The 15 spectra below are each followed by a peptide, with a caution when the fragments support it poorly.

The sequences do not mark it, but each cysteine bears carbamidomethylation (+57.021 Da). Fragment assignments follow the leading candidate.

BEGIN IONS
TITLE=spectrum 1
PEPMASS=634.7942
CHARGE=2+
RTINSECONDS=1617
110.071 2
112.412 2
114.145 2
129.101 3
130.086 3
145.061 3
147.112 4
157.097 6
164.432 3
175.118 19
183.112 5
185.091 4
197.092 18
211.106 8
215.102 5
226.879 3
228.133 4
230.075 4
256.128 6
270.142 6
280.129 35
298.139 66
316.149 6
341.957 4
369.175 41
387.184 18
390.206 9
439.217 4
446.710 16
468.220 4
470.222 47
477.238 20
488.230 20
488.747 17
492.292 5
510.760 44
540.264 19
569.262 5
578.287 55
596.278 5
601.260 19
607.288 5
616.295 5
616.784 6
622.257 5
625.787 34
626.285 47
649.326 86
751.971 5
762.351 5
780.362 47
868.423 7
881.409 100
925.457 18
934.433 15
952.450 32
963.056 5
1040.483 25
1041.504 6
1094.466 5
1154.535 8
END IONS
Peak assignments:
- y1 +R, 175.118
- y4 +GSA, 390.206
- y5 +S, 477.238
- y6 +T, 578.287
- y7 +A, 649.326
- y8 +M, 780.362
- y9 +T, 881.409
- y10 +A, 952.450
- y12 +TT, 1154.535
- b12, 1094.466
- y8-H2O, 762.351
- y10-H2O, 934.433
- y10-NH3 2+, 468.220
- y12-NH3 2+, 569.262
- prec-H2O 2+, 625.787
- prec-NH3 2+, 626.285
- SG internal, 145.061
Best match: [Carbamyl]-ATTATMATSGSAR
Posterior probability: 99%
Close rivals: none close
Molecular formula: C48H85N17O21S
Precursor mass error: -6.9 ppm
Share of listed intensity explained: 48%
Measured neutral mass: 1267.574 Da
Order not shown by the fragments: G10-A12

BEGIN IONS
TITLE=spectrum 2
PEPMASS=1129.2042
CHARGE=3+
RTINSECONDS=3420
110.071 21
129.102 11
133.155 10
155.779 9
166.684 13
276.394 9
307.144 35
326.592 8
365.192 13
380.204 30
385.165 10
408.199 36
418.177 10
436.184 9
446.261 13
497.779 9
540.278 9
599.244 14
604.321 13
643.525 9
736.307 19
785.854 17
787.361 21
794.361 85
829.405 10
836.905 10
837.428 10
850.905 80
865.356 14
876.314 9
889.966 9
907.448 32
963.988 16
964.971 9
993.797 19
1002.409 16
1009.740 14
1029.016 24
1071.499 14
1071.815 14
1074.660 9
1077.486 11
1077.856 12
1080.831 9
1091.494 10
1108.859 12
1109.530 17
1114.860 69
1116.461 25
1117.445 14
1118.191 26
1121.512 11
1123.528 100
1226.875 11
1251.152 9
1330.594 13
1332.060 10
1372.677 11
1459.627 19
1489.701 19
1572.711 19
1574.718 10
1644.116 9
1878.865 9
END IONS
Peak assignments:
- y2 +CK, 307.144
- y3 +E, 436.184
- y4 +Y, 599.244
- y5 +H, 736.307
- y6 +E, 865.356
- y7 +H, 1002.409
- y8 +N, 1116.461
- y10 +TL, 1330.594
- y11 +E, 1459.627
- y12 +I, 1572.711
- y25 2+, 1489.701
- b3 +[Carbamyl]-LNH, 408.199
- b5 +PV, 604.321
- b14 2+, 794.361
- b15 2+ +I, 850.905
- b16 2+ +I, 907.448
- b17 2+ +I, 963.988
- y3-H2O, 418.177
- b14-NH3 2+, 785.854
- a1, 129.102
- a3, 380.204
- prec-NH3 3+, 1123.528
- LNH internal, 365.192
- immonium H, 110.071
Best match: [Carbamyl]-LNHPVTHVDQSSDNIIIETLNHEHYECK
Posterior probability: 99%
Close rivals: none close
Molecular formula: C144H221N43O50S
Precursor mass error: +3.4 ppm
Share of listed intensity explained: 56%
Measured neutral mass: 3384.591 Da
Order not shown by the fragments: L1-H3, P4-V5, T6-N14, T19-L20, C27-K28

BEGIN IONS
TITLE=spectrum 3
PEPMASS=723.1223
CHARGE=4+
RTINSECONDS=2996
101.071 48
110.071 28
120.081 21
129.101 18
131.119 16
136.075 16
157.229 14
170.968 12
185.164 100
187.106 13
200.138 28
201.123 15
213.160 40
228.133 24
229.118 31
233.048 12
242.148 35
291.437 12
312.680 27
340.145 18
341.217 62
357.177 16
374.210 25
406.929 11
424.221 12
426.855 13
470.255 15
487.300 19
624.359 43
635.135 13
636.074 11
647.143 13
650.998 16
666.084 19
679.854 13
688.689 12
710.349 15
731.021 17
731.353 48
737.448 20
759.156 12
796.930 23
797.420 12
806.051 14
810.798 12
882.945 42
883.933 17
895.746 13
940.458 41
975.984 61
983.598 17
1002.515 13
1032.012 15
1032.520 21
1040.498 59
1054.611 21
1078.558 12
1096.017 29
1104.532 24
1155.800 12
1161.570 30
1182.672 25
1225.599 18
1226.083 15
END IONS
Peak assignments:
- y3 +AQR, 374.210
- y4 +L, 487.300
- y5 +H, 624.359
- y5 2+, 312.680
- y6 +L, 737.448
- y9 +AFV, 1054.611
- y10 +Q, 1182.672
- y13 2+ +CHL, 796.930
- y15 2+ +GD, 882.945
- y16 2+ +D, 940.458
- y17 2+ +A, 975.984
- y17 3+, 650.998
- y18 2+ +E, 1040.498
- y19 2+ +Q, 1104.532
- y21 2+ +EL, 1225.599
- b2 +VI, 213.160
- b3 +Q, 341.217
- y19-NH3 2+, 1096.017
- a2, 185.164
- QV-CO internal, 200.138
- VE-CO internal, 201.123
- QV internal, 228.133
- VE internal, 229.118
- IQ internal, 242.148
- QVE internal, 357.177
- immonium Q, 101.071
- immonium H, 110.071
- immonium F, 120.081
Best match: VIQVELQEADGDCHLQAFVLHLAQR
Posterior probability: 99%
Close rivals: none close
Molecular formula: C126H201N37O39S
Precursor mass error: -0.1 ppm
Share of listed intensity explained: 63%
Measured neutral mass: 2888.460 Da
Order not shown by the fragments: V1-I2, E5-L6, G11-D12, C13-L15, A17-V19, A23-R25

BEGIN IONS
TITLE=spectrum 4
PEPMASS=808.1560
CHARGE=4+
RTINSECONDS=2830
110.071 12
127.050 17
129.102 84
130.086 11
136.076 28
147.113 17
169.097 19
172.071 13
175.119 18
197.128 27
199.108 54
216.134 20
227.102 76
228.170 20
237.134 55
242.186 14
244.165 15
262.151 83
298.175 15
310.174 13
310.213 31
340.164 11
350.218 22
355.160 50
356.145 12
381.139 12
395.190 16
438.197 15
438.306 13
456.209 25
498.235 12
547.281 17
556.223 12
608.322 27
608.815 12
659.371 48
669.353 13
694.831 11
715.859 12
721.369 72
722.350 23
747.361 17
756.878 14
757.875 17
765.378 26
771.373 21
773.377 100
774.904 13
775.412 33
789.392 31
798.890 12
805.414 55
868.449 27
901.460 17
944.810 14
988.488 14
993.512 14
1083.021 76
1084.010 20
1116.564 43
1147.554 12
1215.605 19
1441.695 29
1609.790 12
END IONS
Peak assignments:
- y1 +R, 175.119
- y2 +S, 262.151
- y5 +GID, 547.281
- y7 +PE, 773.377
- y8 +K, 901.460
- y11 +GAS, 1116.564
- y12 2+ +V, 608.322
- y14 2+ +PE, 721.369
- y15 2+ +A, 756.878
- y16 2+ +P, 805.414
- y21 2+, 1083.021
- y21 3+, 722.350
- b2 +GN, 172.071
- b4-NH3, 381.139
- TPV internal, 298.175
- PVL internal, 310.213
- PEQ internal, 355.160
- PEE internal, 356.145
- PAPE internal, 395.190
- PVLK internal, 438.306
- PEQT internal, 456.209
- PEEEA internal, 556.223
Best match: GNPEQTPVLKPEEEAPAPEVGASKPEGIDSR with an M+1 precursor
Posterior probability: 90%
Close rivals: none close
Molecular formula: C138H222N38O51
Share of listed intensity explained: 43%
Measured neutral mass: 3228.595 Da (M+1 peak)
Order not shown by the fragments: G1-N2, P3-K10, P11-A15, P18-E19, G21-S23, P25-E26, G27-D29

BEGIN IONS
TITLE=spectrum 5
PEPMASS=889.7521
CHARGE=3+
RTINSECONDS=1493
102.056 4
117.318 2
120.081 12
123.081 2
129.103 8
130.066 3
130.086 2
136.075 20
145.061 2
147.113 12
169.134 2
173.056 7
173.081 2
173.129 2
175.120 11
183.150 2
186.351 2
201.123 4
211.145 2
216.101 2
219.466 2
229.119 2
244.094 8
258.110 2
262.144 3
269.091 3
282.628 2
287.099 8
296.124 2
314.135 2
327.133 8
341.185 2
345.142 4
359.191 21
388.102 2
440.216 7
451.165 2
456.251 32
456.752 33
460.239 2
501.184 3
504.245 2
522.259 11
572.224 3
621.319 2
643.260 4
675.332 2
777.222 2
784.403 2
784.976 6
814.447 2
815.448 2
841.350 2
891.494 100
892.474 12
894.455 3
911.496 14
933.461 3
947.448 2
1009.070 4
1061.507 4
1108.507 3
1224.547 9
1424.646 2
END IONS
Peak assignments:
- y1 +K, 147.113
- y2 +D, 262.144
- y3 +P, 359.191
- y4 +Y, 522.259
- y5 +V, 621.319
- y6 +Y, 784.403
- y7 +Y, 947.448
- y8 +N, 1061.507
- y9 +Y, 1224.547
- y11 +TV, 1424.646
- b2 +DG, 173.056
- b3 +A, 244.094
- b4 +T, 345.142
- b10, 933.461
- y1-H2O, 129.103
- y1-NH3, 130.086
- y3-H2O, 341.185
- y4-H2O, 504.245
- b4-H2O, 327.133
- b5-H2O, 440.216
- a2, 145.061
- a3, 216.101
- immonium F, 120.081
- immonium Y, 136.075
Best match: DGATLFATVGYM[Oxidation]TVYNYYVYPDK
Posterior probability: 99%
Close rivals: none close
Molecular formula: C125H175N25O38S
Precursor mass error: +3.5 ppm
Share of listed intensity explained: 35%
Measured neutral mass: 2666.234 Da
Order not shown by the fragments: D1-G2, L5-G10, Y11-M12, T13-V14

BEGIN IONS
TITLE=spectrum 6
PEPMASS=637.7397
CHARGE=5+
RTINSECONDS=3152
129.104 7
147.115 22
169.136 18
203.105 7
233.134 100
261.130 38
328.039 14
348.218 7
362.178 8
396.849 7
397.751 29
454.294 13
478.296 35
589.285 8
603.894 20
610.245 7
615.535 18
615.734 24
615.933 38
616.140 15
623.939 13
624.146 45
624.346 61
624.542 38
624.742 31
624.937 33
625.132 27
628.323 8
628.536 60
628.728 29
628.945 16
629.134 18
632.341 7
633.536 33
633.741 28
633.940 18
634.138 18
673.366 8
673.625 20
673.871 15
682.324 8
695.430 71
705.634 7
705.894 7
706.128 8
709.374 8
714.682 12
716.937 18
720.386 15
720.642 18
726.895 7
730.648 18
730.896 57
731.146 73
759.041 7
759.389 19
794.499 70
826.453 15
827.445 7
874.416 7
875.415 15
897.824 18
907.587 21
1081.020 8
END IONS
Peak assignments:
- y1 +K, 147.115
- y6, 695.430
- y6 2+, 348.218
- y7 +V, 794.499
- y7 2+, 397.751
- y8 +I, 907.587
- y8 2+, 454.294
- y11 2+ +SVL, 603.894
- y13 2+ +PE, 716.937
- y13 3+, 478.296
- y1-H2O, 129.104
Best match: [Carbamyl]-MITEGGVSINHQQVTNPESVLIVGQHILK
Posterior probability: 60%
Close rivals: none close
Measured neutral mass: 3183.662 Da

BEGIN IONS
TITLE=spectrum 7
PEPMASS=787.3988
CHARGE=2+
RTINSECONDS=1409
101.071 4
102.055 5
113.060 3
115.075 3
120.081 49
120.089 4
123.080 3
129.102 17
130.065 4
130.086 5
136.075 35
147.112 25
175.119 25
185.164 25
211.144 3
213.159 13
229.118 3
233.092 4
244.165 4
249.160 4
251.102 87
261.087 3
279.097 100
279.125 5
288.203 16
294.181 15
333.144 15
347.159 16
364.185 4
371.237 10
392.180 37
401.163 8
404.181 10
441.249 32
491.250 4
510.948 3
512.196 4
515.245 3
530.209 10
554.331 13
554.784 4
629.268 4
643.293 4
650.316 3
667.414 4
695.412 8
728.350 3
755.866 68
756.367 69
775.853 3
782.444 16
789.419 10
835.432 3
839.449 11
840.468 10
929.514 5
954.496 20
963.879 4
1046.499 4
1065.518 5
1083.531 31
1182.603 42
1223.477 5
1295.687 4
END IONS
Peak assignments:
- y1 +K, 147.112
- y2 +F, 294.181
- y3 +F, 441.249
- y4 +I, 554.331
- y5 +I, 667.414
- y6 +D, 782.444
- y8 +DG, 954.496
- y9 +E, 1083.531
- y10 +V, 1182.603
- y11 +I, 1295.687
- b2 +N[Deamidated]Y, 279.097
- b3 +I, 392.180
- b4 +V, 491.250
- y1-H2O, 129.102
- y1-NH3, 130.086
- y9-H2O, 1065.518
- b2-H2O, 261.087
- a2, 251.102
- a3, 364.185
- IV-CO internal, 185.164
- IV internal, 213.159
- VE internal, 229.118
- VEDG internal, 401.163
- immonium E, 102.055
- immonium F, 120.081
- immonium Y, 136.075
Best match: N[Deamidated]YIVEDGDIIFFK
Posterior probability: 90%
Close rivals: none close
Molecular formula: C75H108N14O23
Precursor mass error: +7.5 ppm
Share of listed intensity explained: 62%
Measured neutral mass: 1572.783 Da
Order not shown by the fragments: N1-Y2, D6-G7

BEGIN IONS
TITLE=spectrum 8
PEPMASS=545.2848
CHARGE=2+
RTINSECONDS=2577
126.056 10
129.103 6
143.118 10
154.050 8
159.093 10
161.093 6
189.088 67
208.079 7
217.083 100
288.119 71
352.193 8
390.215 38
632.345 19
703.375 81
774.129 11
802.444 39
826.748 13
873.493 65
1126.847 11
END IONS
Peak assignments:
- y3 +WGK, 390.215
- y5 +Q[Deamidated]L, 632.345
- y6 +A, 703.375
- y6 2+, 352.193
- y7 +V, 802.444
- y8 +A, 873.493
- b2 +SE, 217.083
- b3 +A, 288.119
- y1-H2O, 129.103
- a2, 189.088
- immonium W, 159.093
Best match: SEAVAQ[Deamidated]LWGK
Posterior probability: 99%
Close rivals: none close
Molecular formula: C49H76N12O16
Precursor mass error: +4.4 ppm
Share of listed intensity explained: 87%
Measured neutral mass: 1088.555 Da
Order not shown by the fragments: S1-E2, Q6-L7, W8-K10

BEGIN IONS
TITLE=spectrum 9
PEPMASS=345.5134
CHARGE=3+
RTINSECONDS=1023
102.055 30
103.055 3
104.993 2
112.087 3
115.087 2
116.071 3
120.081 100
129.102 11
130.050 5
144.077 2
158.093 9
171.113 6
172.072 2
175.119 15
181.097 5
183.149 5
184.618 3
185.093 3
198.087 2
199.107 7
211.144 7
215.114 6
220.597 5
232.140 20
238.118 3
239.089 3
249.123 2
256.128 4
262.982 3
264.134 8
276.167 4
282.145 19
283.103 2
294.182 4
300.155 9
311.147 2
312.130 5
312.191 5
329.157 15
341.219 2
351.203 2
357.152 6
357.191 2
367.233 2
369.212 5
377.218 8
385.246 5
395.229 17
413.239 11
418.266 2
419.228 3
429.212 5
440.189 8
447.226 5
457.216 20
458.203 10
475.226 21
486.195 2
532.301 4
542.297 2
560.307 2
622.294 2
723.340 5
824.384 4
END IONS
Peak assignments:
- y1 +R, 175.119
- y2 +G, 232.140
- y4 +EN, 475.226
- y4 2+, 238.118
- y5 +F, 622.294
- y6 +T, 723.340
- y7 +T, 824.384
- b2 +IP, 211.144
- b3 +T, 312.191
- b4 +T, 413.239
- b5 +F, 560.307
- y1-NH3, 158.093
- y2-NH3, 215.114
- y3-NH3, 329.157
- y4-H2O, 457.216
- y4-NH3, 458.203
- b3-H2O, 294.182
- b4-H2O, 395.229
- b5-H2O, 542.297
- a2, 183.149
- a4, 385.246
- NG-CO internal, 144.077
- PT-CO internal, 171.113
- NG internal, 172.072
- PT-H2O internal, 181.097
- PT internal, 199.107
- TF internal, 249.123
- PTT-H2O internal, 282.145
- PTT internal, 300.155
- PTTF internal, 447.226
- immonium E, 102.055
- immonium R-NH3, 112.087
- immonium F, 120.081
Best match: IPTTFENGR
Posterior probability: 99%
Close rivals: none close
Molecular formula: C45H71N13O15
Precursor mass error: -0.9 ppm
Share of listed intensity explained: 75%
Measured neutral mass: 1033.518 Da
Order not shown by the fragments: I1-P2, E6-N7

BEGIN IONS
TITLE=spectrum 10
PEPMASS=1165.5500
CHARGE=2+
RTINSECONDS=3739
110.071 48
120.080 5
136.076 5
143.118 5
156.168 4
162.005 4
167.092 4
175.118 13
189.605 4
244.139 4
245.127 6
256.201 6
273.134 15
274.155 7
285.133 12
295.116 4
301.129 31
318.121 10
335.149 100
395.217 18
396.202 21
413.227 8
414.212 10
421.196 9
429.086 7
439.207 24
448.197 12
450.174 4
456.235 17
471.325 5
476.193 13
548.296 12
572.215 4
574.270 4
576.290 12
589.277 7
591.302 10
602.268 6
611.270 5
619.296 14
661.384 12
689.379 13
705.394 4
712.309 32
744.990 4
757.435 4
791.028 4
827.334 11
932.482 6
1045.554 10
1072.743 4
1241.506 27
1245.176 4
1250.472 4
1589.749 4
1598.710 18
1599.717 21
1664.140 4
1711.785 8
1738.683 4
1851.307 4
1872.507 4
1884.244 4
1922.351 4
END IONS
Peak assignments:
- y1 +R, 175.118
- y2 +C, 335.149
- y3 +D, 450.174
- y5 +VY, 712.309
- y6 +D, 827.334
- y10, 1241.506
- y13 +PFL, 1598.710
- y14 +L, 1711.785
- b3 +[Carbamyl]-KFH, 456.235
- b4 +Y, 619.296
- y2-NH3, 318.121
- b3-NH3, 439.207
- b4-NH3, 602.268
- a4, 591.302
- PF internal, 245.127
- HY-CO internal, 273.134
- FH internal, 285.133
- HY internal, 301.129
- HYL internal, 414.212
- FHY internal, 448.197
- immonium H, 110.071
- immonium F, 120.080
- immonium Y, 136.076
- y13 M+1, 1599.717
Best match: [Carbamyl]-KFHYLPFLPSTEDVYDCR
Posterior probability: 90%
Close rivals: K[Carbamyl]FHYLPFLPSTEDVYDCR (10%)
Too few site-determining ions to place the modification firmly.
Molecular formula: C107H152N26O31S
Precursor mass error: +0.7 ppm
Share of listed intensity explained: 63%
Measured neutral mass: 2329.085 Da
Order not shown by the fragments: K1-H3, P6-L8, P9-E12, V14-Y15

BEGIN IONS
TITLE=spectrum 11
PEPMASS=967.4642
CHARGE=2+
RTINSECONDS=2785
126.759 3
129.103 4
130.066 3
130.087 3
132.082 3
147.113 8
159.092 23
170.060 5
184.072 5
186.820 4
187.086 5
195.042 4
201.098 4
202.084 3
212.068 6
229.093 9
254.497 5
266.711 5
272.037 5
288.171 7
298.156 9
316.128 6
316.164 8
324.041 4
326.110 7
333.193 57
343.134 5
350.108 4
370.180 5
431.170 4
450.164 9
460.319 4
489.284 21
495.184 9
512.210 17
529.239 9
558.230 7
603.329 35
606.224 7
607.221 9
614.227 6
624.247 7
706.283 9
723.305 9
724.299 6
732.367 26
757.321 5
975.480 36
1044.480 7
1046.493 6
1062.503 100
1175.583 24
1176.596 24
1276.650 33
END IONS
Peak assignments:
- y1 +K, 147.113
- y2 +W, 333.193
- y4 +GV, 489.284
- y5 +N, 603.329
- y6 +E, 732.367
- y8 +GW, 975.480
- y9 +S, 1062.503
- y10 +I, 1175.583
- y11 +T, 1276.650
- b5, 529.239
- y1-H2O, 129.103
- y1-NH3, 130.087
- y2-NH3, 316.164
- y9-H2O, 1044.480
- b5-NH3, 512.210
- SN-H2O internal, 184.072
- NN-CO internal, 201.098
- SN internal, 202.084
- NN internal, 229.093
- WE internal, 316.128
- immonium W, 159.092
- y10 M+1, 1176.596
Best match: VSNNNQTISGWENGVWK with an M+1 precursor
Posterior probability: 90%
Close rivals: none close
Molecular formula: C84H125N25O28
Share of listed intensity explained: 71%
Measured neutral mass: 1932.914 Da (M+1 peak)
Order not shown by the fragments: V1-N5, G10-W11, G14-V15

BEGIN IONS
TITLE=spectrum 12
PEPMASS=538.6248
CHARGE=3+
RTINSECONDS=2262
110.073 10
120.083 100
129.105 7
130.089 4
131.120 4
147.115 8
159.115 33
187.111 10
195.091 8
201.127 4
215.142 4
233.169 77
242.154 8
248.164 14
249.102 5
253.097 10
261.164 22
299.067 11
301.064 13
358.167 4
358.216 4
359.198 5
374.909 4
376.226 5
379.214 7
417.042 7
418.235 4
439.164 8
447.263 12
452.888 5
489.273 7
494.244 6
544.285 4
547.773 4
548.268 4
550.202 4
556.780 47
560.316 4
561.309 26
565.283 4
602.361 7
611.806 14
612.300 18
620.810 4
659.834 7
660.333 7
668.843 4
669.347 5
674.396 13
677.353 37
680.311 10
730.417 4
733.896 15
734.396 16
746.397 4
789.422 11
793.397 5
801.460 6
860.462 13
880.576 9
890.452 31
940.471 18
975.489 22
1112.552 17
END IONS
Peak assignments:
- y1 +K, 147.115
- y2 +T, 248.164
- y9, 975.489
- y10 +H, 1112.552
- y10 2+, 556.780
- y11 2+ +Q, 620.810
- y12 2+ +L, 677.353
- y13 2+ +L, 733.896
- b2 +FL, 261.164
- b13 2+, 734.396
- y1-NH3, 130.089
- y4-H2O 2+, 215.142
- y7-H2O 2+, 379.214
- y10-H2O 2+, 547.773
- y10-NH3 2+, 548.268
- y11-H2O 2+, 611.806
- y11-NH3 2+, 612.300
- y12-NH3 2+, 668.843
- a2, 233.169
- immonium H, 110.073
- immonium F, 120.083
- y12-NH3 2+ M+1, 669.347
Best match: FLLQHQ[Deamidated]ADVNAKTK
Posterior probability: 65%
Close rivals: FLLQHQADVN[Deamidated]AKTK (25%)
Too few site-determining ions to place the modification firmly.
Measured neutral mass: 1612.853 Da

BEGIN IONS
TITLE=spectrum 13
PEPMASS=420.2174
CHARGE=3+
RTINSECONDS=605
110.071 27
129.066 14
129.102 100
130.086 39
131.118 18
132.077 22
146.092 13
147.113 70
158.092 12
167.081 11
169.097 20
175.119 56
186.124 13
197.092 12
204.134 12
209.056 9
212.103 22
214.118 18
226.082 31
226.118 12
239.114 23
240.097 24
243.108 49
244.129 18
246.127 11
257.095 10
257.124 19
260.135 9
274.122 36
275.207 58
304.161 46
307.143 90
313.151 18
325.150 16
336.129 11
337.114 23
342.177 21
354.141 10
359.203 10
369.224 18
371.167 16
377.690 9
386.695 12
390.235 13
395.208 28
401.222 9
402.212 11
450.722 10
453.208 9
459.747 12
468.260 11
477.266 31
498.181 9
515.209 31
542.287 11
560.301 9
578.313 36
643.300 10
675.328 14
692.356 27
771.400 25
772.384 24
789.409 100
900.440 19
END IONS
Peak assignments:
- y1 +K, 147.113
- y2 +K, 275.207
- y3 +D, 390.235
- y4 +S, 477.266
- y5 +T, 578.313
- y6 +N, 692.356
- y7 +P, 789.409
- y7 2+, 395.208
- b2 +VN, 214.118
- b3 +Q, 342.177
- y1-H2O, 129.102
- y1-NH3, 130.086
- y5-H2O, 560.301
- y6-NH3, 675.328
- y7-H2O, 771.400
- y7-NH3, 772.384
- y7-NH3 2+, 386.695
- y8-NH3, 900.440
- y8-NH3 2+, 450.722
- b2-NH3, 197.092
- b3-NH3, 325.150
- b4-NH3, 453.208
- a2, 186.124
- PNT internal, 313.151
- NQQ internal, 371.167
- PNTSD internal, 515.209
- PNTSDK internal, 643.300
Best match: VNQQPNTSDKK
Posterior probability: 99%
Close rivals: none close
Molecular formula: C51H87N17O20
Precursor mass error: -0.8 ppm
Share of listed intensity explained: 51%
Measured neutral mass: 1257.630 Da
Order not shown by the fragments: V1-N2

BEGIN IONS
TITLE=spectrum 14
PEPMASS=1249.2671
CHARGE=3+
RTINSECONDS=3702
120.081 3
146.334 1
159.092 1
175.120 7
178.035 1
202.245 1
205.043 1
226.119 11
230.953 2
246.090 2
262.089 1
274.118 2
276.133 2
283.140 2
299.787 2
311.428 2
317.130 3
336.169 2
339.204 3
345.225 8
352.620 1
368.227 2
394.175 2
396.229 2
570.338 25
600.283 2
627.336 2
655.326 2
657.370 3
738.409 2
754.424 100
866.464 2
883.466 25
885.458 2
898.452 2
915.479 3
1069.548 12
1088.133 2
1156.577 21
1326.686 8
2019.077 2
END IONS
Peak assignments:
- y1 +R, 175.120
- y3 +GI, 345.225
- y6 +PGA, 570.338
- y7 +S, 657.370
- y8 +P, 754.424
- y9 +E, 883.466
- y10 +W, 1069.548
- y11 +S, 1156.577
- y13 +GI, 1326.686
- b2 +MN, 246.090
- b3 +A, 317.130
- b6 +PQI, 655.326
- b8 +FL, 915.479
- b8-NH3, 898.452
- PQ internal, 226.119
- NM[Oxidation] internal, 262.089
- SW internal, 274.118
- FQ internal, 276.133
- NAP internal, 283.140
- PQI internal, 339.204
- PGAGI internal, 396.229
- immonium F, 120.081
- immonium W, 159.092
Best match: MNAPQIFLNM[Oxidation]AYQGSDFLSFQGISWEPSPGAGIR
Posterior probability: 90%
Close rivals: none close
Molecular formula: C169H249N43O50S2
Precursor mass error: +2.4 ppm
Share of listed intensity explained: 89%
Measured neutral mass: 3744.779 Da
Order not shown by the fragments: M1-N2, P4-I6, F7-L8, N9-Q21, G22-I23, P29-A31, G32-I33

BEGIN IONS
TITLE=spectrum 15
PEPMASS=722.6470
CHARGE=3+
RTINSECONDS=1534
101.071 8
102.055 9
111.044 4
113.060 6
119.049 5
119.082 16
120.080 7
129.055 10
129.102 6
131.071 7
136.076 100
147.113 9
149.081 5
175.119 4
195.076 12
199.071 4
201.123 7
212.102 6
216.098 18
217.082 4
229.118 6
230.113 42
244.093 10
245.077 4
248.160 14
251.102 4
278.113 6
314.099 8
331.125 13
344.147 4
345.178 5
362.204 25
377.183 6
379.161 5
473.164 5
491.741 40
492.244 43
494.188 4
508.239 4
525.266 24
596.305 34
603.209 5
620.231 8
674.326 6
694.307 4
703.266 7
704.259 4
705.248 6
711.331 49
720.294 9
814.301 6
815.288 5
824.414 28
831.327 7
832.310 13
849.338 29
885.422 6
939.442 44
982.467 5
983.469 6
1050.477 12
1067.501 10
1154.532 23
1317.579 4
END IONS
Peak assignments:
- y1 +K, 147.113
- y2 +T, 248.160
- y3 +N, 362.204
- y4 +Y, 525.266
- y5 +A, 596.305
- y6 +D, 711.331
- y7 +L, 824.414
- y8 +D, 939.442
- y9 +Q, 1067.501
- y10 +S, 1154.532
- b2 +TQ, 230.113
- b3 +F, 377.183
- b6 +N[Deamidated]NN, 720.294
- b7 +E, 849.338
- y1-H2O, 129.102
- y3-NH3, 345.178
- y4-NH3, 508.239
- y6-NH3, 694.307
- y9-NH3, 1050.477
- b2-H2O, 212.102
- b6-NH3, 703.266
- b7-H2O, 831.327
- b7-NH3, 832.310
- DL-CO internal, 201.123
- SQ internal, 216.098
- DL internal, 229.118
- NE internal, 244.093
- YS internal, 251.102
- YN internal, 278.113
- SQD internal, 331.125
- DLD internal, 344.147
- YSQ internal, 379.161
- N[Deamidated]NNE internal, 473.164
- NEYS internal, 494.188
- immonium Q, 101.071
- immonium E, 102.055
- immonium F, 120.080
- immonium Y, 136.076
Best match: TQFN[Deamidated]NNEYSQDLDAYNTK
Posterior probability: 55%
Close rivals: TQFNN[Deamidated]NEYSQDLDAYNTK (30%); TQFNNN[Deamidated]EYSQDLDAYNTK (15%)
Too few site-determining ions to place the modification firmly.
Measured neutral mass: 2164.919 Da

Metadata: The analysed material came from Homo sapiens. The peptides come from proteins digested with trypsin. The technique used to fragment the peptides was HCD.